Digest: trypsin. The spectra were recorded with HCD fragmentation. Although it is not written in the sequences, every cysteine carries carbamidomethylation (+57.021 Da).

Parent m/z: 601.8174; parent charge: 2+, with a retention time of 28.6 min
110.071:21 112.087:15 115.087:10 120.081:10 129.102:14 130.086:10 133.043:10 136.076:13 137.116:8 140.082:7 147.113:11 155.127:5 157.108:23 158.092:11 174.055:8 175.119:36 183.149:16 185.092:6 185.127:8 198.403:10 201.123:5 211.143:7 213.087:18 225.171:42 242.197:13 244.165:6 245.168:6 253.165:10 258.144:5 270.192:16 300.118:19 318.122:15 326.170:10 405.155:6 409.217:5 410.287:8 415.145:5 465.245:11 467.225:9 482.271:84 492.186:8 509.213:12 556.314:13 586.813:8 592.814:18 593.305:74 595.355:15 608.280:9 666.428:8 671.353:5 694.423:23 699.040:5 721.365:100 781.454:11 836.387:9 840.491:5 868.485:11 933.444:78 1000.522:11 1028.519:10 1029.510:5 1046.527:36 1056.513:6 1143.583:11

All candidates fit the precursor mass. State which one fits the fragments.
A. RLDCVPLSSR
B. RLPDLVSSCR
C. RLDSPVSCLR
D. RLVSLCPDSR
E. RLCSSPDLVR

B (RLPDLVSSCR).

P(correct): 0.99
Marked peaks: 721.365 y6; 482.271 b4; 933.444 y8; 593.305 p-NH3^2; 1046.527 y9; 175.119 y1; 157.108 y1-H2O; 694.423 b6; 213.087 internal-PD; 592.814 p-H2O^2; 183.149 internal-LP-CO; 270.192 b2; 112.087 R-NH3 immonium; 595.355 b5; 318.122 y2-NH3; 242.197 a2; 509.213 y4; 465.245 b4-NH3; 781.454 b7; 158.092 y1-NH3; 1000.522 a9; 868.485 b8; 253.165 b2-NH3; 133.043 C(cam) immonium; 1028.519 b9; 326.170 internal-LPD; 467.225 y8^2; 608.280 y5; 836.387 y7; 492.186 y4-NH3; 666.428 a6; 211.143 internal-LP; 405.155 y3-NH3; 185.092 internal-PD-CO; 1029.510 y9-NH3; 840.491 a8